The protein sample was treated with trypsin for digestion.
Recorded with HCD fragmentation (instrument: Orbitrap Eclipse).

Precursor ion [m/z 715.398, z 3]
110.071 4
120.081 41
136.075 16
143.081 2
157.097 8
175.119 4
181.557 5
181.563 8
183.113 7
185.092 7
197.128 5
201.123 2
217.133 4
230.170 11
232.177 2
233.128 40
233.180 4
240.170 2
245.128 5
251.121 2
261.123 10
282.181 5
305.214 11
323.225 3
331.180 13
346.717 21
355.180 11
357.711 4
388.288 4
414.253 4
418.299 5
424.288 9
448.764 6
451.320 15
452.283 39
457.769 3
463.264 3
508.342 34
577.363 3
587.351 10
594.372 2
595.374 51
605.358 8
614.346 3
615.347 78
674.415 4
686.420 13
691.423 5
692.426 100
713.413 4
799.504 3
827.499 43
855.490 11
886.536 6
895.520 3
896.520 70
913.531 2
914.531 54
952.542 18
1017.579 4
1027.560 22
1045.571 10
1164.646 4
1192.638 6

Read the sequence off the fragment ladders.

Precursor m/z = 715.398, charge = 3+, neutral mass = 2143.172 Da.

y ions in order from the C-terminus, measured from water plus a proton (19.018):
y1 451.320: +432.302 = K(+304.21)
y2 508.342: +57.022 = G
y3 595.374: +87.032 = S
y4 692.426: +97.052 = P
y5 855.490: +163.064 = Y
y6 952.542: +97.052 = P
From the end of the y ladder to the whole peptide (MH+): 1191.64 = an open gap

We read the b series from the N-terminus, starting from a proton (1.007):
b1 452.283: +451.276 = F with the terminal +304.21
b2 615.347: +163.064 = Y
b4 827.499: +212.152 = maybe L/I + V; order not shown
b5 914.531: +87.032 = S
b6 1045.571: +131.040 = M
b7 1192.638: +147.067 = F

These singly charged ions give only part of the sequence: [+304.2071]-FY<212.152>SMFPYPSGK[+304.2071].

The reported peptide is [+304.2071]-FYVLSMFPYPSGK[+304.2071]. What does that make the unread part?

Gap 212.152 -> VL (212.152)
Its calculated mass is 2143.167 Da, and the precursor gives 2143.172.

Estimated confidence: 99%
Peaks accounted for: immonium F (120.081), immonium Y (136.075), internal-PS-CO (157.097), internal-LS-H2O (183.113), internal-PS (185.092), internal-LS (201.123), internal-FP-CO (217.133), internal-PY-CO (233.128), internal-FP (245.128), internal-PY (261.123), whole tag (305.214), y4^2 (346.717), a1 (424.288), y1 (451.320), b1 (452.283), y2 (508.342), y3-H2O (577.363), a2 (587.351), y3 (595.374), b2 (615.347), y4-H2O (674.415), a3 (686.420), y4 (692.426), a4 (799.504), b4 (827.499), y5 (855.490), a5 (886.536), b5-H2O (896.520), b5 (914.531), y6 (952.542), a6 (1017.579), b6-H2O (1027.560), b6 (1045.571), a7 (1164.646), b7 (1192.638)